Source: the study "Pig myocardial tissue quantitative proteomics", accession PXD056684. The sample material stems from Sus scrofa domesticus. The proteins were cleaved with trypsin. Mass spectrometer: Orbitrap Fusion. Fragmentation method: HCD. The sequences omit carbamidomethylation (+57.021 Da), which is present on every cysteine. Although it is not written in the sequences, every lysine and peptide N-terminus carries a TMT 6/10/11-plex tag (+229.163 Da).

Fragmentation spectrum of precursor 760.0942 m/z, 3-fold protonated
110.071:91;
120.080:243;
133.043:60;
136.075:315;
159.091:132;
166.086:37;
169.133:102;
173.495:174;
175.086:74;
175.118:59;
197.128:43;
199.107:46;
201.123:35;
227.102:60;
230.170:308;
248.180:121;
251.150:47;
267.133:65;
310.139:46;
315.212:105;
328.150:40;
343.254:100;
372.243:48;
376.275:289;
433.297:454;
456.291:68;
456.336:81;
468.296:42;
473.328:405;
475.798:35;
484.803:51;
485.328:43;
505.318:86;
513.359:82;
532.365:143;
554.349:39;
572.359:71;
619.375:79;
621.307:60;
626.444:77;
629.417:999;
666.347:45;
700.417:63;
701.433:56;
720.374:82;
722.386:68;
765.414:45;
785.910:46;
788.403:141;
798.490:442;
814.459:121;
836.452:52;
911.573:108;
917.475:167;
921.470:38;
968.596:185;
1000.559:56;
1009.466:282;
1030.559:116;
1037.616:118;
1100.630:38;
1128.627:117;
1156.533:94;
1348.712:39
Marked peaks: y1 = 376.28 | y2 = 433.30 | y3 = 532.37 | y4 = 629.42 | y4^2+ = 315.21 | b1 = 343.25 | b2 = 456.34 | b3 = 513.36 | b4 = 626.44 | b6 = 798.49 | b7 = 911.57 | b8 = 968.60 | b9 = 1128.63 | b11 = 1348.71 | a9 = 1100.63 | int. PV-CO = 169.13 | int. PV = 197.13 | C(cam) immonium = 133.04 | Y immonium = 136.08 | whole tag = 230.17
Peptide matches:
#1 ILGLGDLGCYGMGIPVGK [0.99]
Modified residues: only the fixed ones
Elemental formula: C97[13C]8H174N22[15N]2O27S2
Theoretical neutral mass: 2277.2631 Da
Error: -1.0 ppm
Backbone bonds with an ion: 13 of 17
Precursor neutral mass: 2277.261 Da